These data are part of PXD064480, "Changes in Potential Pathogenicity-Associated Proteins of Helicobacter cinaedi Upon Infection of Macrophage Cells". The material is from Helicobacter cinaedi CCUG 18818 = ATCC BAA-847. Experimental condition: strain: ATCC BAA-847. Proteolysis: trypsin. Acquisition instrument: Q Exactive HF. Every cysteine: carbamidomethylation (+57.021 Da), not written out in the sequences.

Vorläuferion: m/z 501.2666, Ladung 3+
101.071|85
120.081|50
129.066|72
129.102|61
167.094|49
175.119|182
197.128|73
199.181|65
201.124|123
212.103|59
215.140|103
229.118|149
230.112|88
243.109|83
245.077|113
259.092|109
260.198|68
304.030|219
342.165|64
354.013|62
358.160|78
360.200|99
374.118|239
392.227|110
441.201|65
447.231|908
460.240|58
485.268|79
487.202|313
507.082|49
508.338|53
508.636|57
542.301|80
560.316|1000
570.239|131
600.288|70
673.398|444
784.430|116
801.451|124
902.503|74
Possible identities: {"IDEEITQILSNAR": 0.99}
Modified residues: none | Theoretical neutral mass: 1500.7784 Da | Intensity explained: 79% | Backbone bonds with an ion: 10 of 12 | Precursor neutral mass: 1500.778 Da
Marked peaks: 560.316 (y5) | 447.231 (y4) | 673.398 (y6) | 487.202 (b4) | 374.118 (internal DEE) | 175.119 (y1) | 229.118 (b2) | 801.451 (y7) | 201.124 (a2) | 784.430 (y7-NH3) | 245.077 (internal DE) | 392.227 (y7-H2O 2+) | 259.092 (internal EE) | 215.140 (internal IT) | 360.200 (y3) | 230.112 (internal TQ) | 101.071 (imm. Q) | 542.301 (y5-H2O) | 358.160 (b3) | 902.503 (y8) | 197.128 (internal IT-H2O) | 600.288 (b5) | 212.103 (internal TQ-H2O)